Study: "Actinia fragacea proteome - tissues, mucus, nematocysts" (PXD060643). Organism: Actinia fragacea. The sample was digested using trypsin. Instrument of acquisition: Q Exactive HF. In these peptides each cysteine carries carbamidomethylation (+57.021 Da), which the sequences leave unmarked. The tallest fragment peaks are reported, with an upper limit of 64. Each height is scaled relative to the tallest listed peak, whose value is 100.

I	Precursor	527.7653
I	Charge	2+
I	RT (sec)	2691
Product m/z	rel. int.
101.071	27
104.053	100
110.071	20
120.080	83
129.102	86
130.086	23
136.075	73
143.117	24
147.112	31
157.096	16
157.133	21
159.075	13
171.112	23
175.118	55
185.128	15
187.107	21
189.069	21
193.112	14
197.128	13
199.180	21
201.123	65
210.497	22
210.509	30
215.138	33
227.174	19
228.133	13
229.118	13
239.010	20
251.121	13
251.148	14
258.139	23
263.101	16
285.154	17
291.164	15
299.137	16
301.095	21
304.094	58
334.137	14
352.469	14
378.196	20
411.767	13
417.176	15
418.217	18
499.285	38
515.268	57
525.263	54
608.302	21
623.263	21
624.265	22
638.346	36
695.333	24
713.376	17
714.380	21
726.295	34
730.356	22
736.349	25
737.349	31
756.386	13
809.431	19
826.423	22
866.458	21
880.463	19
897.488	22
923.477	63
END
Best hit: MGDLLFSSGK
Posterior probability: 99%
Also possible: none found
Elemental formula: C46H75N11O15S
Calculated mass: 1053.5165 Da
Bond coverage: 8 of 9
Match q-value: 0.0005
Order not fixed by the main ion series: S8-G9
Peak labels: 147.112 [y1] | 291.164 [y3] | 378.196 [y4] | 525.263 [y5] | 638.346 [y6] | 866.458 [y8] | 923.477 [y9] | 189.069 [b2] | 304.094 [b3] | 417.176 [b4] | 129.102 [y1-H2O] | 130.086 [y1-NH3] | 187.107 [y2-NH3] | 104.053 [imm M] | 120.080 [imm F]